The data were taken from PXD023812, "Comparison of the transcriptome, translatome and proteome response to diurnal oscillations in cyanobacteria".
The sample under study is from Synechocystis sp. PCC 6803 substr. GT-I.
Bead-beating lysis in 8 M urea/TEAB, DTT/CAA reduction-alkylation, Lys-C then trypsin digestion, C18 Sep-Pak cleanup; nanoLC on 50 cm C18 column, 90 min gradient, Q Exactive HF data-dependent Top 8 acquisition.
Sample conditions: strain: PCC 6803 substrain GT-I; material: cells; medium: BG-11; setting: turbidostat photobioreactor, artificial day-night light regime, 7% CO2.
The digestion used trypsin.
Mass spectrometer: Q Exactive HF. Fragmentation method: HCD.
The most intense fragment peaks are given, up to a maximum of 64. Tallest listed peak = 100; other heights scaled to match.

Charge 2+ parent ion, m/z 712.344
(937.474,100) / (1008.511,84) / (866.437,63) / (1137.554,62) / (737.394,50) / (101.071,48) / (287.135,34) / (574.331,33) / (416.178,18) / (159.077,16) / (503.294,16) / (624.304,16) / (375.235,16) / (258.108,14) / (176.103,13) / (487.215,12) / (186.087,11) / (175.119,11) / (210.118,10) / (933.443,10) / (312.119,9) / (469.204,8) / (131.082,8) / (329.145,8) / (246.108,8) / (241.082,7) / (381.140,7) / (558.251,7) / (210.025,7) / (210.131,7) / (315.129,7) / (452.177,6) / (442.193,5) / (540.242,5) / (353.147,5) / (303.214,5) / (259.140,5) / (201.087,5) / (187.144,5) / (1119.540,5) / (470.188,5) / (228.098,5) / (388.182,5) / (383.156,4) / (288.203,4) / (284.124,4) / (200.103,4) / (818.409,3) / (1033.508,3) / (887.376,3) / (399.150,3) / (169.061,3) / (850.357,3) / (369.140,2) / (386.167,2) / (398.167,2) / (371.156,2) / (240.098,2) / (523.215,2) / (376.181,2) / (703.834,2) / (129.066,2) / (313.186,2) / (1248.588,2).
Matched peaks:
- 937.47: y8
- 1008.51: y9
- 866.44: y7
- 1137.55: y10
- 737.39: y6
- 101.07: immonium Q
- 287.14: b3
- 574.33: y5
- 416.18: b4
- 159.08: b2
- 503.29: y4
- 624.30: y11-H2O^2+
- 375.24: y3
- 258.11: int. QE
- 487.22: b5
- 186.09: int. GQ
- 175.12: y1
- 469.20: b5-H2O
- 131.08: a2
- 329.15: int. QEA
- 558.25: b6
- 315.13: int. GQE
- 540.24: b6-H2O
- 259.14: a3
- 201.09: int. EA
- 1119.54: y10-H2O
- 470.19: b5-NH3
- 388.18: a4
- 288.20: y2
- 200.10: int. AQ
- 399.15: b4-NH3
- 850.36: b8
- 386.17: int. GQEA
- 398.17: b4-H2O
- 240.10: int. QE-H2O
- 703.83: parent-NH3^2+
- 1248.59: y11-NH3
Top hit: TGQEAAEYAQSLR
Probability: 0.99
Modifications: none
Formula: C59H94N18O23
Theoretical neutral mass: 1422.6739 Da
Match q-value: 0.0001
Protein match: Aspartyl/glutamyl-tRNA(Asn/Gln) amidotransferase subunit B (gatB, P74215)
Species: Synechocystis sp.
Order not fixed by the main ion series: T1-G2